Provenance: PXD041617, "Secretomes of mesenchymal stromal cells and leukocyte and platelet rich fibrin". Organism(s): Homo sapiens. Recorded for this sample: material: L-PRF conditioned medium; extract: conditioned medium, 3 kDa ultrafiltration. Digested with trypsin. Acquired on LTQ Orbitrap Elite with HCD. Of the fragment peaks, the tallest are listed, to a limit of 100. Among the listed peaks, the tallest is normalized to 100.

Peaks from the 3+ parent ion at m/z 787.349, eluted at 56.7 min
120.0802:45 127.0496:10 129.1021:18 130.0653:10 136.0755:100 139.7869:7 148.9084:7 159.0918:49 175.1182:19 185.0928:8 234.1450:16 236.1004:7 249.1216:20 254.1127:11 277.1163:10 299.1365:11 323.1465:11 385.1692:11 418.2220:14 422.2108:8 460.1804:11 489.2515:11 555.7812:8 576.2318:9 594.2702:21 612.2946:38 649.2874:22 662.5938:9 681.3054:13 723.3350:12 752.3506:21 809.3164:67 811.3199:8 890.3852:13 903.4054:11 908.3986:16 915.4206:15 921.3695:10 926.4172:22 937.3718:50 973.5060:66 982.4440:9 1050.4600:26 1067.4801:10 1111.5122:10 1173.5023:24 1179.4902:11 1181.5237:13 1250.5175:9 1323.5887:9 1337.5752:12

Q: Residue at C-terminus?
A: Arginine (R).

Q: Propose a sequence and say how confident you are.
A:
* GQHVC(+57.02)VASSPSAELQC(+57.02)C(+57.02)AGWR (confidence 99%)

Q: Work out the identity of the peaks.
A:
- Imm-W, 159.0918
- y1, 175.1182
- internal-SP, 185.0928
- b3, 323.1465
- internal-PSAE, 385.1692
- y3, 418.2220
- b4, 422.2108
- y4, 489.2515
- y5, 649.2874
- b6, 681.3054
- b7, 752.3506
- y6, 809.3164
- b9-18, 908.3986
- b9, 926.4172
- y7, 937.3718
- y8, 1050.4600
- y9, 1179.4902
- b12, 1181.5237
- y10, 1250.5175
- y11, 1337.5752

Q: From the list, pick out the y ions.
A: y1, y3, y4, y5, y6, y7, y8, y9, y10 and y11.

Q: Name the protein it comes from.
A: Scavenger receptor class F member 1 (SCARF1, Q14162), residues 26 to 46.

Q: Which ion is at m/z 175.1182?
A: Ion y1 is the peak at m/z 175.1182: the last residue (R), charge 1+.

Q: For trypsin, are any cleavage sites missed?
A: No missed sites.